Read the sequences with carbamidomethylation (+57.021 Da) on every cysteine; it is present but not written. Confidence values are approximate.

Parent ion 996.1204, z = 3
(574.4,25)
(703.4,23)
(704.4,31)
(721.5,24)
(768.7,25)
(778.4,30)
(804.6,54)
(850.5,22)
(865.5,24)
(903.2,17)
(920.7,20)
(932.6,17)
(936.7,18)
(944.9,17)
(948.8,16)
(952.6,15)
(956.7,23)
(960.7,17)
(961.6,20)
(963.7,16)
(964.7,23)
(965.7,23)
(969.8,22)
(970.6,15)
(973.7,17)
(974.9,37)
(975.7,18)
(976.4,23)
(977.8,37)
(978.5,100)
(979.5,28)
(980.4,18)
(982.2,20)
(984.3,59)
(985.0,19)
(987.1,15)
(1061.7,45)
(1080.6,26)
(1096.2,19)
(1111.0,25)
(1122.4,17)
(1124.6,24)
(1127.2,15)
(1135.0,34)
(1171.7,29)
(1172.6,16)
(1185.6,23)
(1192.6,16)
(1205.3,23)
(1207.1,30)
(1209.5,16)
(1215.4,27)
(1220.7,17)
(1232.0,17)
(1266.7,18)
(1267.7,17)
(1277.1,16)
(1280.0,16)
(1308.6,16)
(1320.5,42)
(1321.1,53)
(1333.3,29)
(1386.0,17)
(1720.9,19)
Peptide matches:
1. TPIVM[Oxidation]GFECAGEVEALGENTSGFNIGDR | strong
Mods: oxidation on M5; Molecular formula: C126H196N34O46S2; Theoretical neutral mass: 2985.3484 Da; Precursor error: -3.0 ppm; Share of listed intensity explained: 33%; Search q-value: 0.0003; Residues the ladder does not order: T1-M5, G6-E12, V13-A15, N19-T20, N24-I25, G26-R28
Fragment matches: y(5) 574.4; y(6)-H2O 703.4; y(6)-NH3 or b(13)^2 704.4; y(6) 721.5; y(7) 778.4; b(15)^2 804.6; y(8) 865.5; b(20)^2 1061.7; y(10) 1080.6; b(21)-H2O^2 1096.2; b(22)-H2O^2 1124.6; y(11)-NH3 1192.6; b(23)^2 1207.1; y(11) 1209.5; y(23)^2 1215.4; y(12) 1266.7; y(12) iso1 1267.7; b(12) 1308.6; b(25)^2 1320.5; b(16) 1720.9

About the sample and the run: The sample originates from Magallana gigas. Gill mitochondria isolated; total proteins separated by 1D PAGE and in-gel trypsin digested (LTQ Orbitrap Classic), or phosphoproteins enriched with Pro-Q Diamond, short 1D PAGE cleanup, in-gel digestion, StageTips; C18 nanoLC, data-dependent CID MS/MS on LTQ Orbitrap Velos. The digesting enzyme was trypsin. Fragments were measured at unit resolution, so match them within 0.5 m/z.